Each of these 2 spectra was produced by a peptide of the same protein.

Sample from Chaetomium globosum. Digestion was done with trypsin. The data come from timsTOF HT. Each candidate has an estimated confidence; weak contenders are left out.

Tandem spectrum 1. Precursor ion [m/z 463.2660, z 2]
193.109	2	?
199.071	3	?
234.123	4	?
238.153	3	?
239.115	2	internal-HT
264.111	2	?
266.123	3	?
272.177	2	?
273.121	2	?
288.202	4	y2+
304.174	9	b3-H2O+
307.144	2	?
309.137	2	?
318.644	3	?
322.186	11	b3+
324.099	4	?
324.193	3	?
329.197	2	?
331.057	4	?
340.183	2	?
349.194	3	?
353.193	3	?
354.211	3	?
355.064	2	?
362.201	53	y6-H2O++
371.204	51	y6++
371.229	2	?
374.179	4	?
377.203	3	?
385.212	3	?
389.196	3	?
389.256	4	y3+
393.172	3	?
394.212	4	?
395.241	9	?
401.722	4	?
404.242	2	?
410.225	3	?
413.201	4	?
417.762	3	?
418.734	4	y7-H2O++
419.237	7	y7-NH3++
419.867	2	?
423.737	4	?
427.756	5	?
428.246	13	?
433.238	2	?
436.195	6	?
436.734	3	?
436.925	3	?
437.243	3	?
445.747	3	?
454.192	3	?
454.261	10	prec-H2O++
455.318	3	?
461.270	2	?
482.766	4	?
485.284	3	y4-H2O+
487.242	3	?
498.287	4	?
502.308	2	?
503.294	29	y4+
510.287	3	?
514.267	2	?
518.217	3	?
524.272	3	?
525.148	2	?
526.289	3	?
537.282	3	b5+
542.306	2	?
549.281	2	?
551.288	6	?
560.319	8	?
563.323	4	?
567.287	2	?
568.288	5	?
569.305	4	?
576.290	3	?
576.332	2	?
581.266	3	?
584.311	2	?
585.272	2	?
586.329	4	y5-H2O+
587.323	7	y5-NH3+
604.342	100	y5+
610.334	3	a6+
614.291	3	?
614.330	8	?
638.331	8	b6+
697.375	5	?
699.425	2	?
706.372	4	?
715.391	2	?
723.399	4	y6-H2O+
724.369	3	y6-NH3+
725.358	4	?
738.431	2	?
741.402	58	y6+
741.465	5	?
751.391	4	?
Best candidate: ALHTNTIR (confident, 98%)

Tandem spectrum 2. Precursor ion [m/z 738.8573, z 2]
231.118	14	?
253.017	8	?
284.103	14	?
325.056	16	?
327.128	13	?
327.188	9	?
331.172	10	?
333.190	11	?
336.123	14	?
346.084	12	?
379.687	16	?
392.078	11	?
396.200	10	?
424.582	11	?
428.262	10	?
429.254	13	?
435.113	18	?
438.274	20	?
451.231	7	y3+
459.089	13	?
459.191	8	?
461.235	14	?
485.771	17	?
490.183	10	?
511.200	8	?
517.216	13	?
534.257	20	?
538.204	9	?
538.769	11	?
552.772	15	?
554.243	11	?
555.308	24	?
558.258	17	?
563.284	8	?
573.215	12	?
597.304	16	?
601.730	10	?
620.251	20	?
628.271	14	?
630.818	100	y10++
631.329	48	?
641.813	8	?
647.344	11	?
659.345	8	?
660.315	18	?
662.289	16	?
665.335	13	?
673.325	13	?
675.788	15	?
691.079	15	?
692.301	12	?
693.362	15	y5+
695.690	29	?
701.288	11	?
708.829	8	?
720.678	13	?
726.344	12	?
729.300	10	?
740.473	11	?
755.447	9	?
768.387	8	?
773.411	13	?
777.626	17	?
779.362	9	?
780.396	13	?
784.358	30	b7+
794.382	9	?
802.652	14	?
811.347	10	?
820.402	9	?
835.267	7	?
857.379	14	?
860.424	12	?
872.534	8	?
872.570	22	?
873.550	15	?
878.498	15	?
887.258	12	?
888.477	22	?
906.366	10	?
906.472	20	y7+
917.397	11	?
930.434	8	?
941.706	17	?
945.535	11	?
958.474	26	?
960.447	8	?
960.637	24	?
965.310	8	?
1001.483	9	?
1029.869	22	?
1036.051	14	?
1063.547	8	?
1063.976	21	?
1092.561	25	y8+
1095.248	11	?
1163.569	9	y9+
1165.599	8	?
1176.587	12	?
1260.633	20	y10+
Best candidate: DTPAWNVELFER (confident, 98%)

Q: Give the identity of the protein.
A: 1,3-beta-glucanosyltransferase (CHGG_07409, Q2GX95).

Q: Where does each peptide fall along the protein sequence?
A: ALHTNTIR (82-89), DTPAWNVELFER (127-138).

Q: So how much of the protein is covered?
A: 20/536 residues (4%).